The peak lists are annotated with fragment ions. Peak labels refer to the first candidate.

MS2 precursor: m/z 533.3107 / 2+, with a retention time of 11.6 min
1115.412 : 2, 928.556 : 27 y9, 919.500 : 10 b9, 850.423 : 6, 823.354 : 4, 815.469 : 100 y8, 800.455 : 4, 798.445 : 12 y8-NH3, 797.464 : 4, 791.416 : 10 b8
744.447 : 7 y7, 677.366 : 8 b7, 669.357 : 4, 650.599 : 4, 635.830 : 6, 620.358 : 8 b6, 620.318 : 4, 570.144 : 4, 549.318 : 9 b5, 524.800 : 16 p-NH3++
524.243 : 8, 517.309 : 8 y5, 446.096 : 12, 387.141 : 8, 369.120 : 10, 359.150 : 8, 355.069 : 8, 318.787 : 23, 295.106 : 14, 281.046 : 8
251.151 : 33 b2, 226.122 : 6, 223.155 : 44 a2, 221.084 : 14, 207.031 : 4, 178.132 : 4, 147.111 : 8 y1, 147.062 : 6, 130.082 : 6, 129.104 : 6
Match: HIANLAGNKK (prob. 0.50); else HIANIAGNKK (prob. 0.50)

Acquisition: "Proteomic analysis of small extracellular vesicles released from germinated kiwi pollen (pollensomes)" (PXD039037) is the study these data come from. The sample was prepared from Actinidia chinensis. EVs pelleted by ultracentrifugation (100000 g) from germination medium, lysed in RIPA, S-trap trypsin digestion, RP-HPLC (C18 microflow) on TripleTOF 6600+, data-dependent acquisition (Top 30). Sample details: material: extracellular vesicles from pollen; treatment: germinated pollen; medium: germination medium (10% sucrose, boric acid, calcium nitrate). The protease used was trypsin. Tandem mass spectra were obtained on TripleTOF 6600.